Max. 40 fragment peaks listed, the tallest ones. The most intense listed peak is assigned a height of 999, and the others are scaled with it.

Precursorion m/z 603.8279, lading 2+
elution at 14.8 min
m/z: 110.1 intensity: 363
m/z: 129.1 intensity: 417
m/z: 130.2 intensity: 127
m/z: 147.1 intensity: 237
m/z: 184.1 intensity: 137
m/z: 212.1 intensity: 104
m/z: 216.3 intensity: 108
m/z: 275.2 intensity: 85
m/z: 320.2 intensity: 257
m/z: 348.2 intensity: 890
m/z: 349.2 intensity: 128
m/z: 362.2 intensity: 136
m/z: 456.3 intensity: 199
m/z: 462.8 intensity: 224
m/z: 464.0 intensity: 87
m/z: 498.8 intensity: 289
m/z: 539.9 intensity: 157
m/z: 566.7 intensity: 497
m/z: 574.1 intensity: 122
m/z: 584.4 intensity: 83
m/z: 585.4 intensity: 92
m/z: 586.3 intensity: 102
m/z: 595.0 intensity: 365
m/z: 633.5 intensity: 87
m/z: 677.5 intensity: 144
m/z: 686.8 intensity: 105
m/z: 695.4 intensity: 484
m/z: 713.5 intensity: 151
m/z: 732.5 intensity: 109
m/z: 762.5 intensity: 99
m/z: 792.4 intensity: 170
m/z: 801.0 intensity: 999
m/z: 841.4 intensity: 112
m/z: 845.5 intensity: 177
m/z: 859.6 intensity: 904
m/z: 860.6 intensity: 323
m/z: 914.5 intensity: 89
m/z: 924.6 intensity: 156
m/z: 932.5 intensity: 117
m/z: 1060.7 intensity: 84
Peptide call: [-17.0265]-QVHPETGISKK (0.99)
Modifications: cyclisation to pyroglutamate on the N-terminus; Formula: C53H87N15O17; Bond coverage: 8 of 10; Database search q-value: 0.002; Neutral mass: 1205.641 Da
Explained peaks:
mz,ion
110.1,imm(H)
129.1,y1-H2O
147.1,y1
275.2,y2
320.2,a3
348.2,b3
362.2,y3
498.8,y9++
574.1,b5
595.0,parent-H2O++
633.5,y6
732.5,b7
762.5,y7
845.5,b8
859.6,y8
860.6,y8 isotope
914.5,b9-H2O
932.5,b9
1060.7,b10

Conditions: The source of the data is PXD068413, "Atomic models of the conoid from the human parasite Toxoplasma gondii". The material is from Toxoplasma gondii. Proteins were subjected to digestion with trypsin. Tandem mass spectra were obtained on Orbitrap Eclipse. Low-resolution MS/MS; allow 0.5 m/z on fragment masses.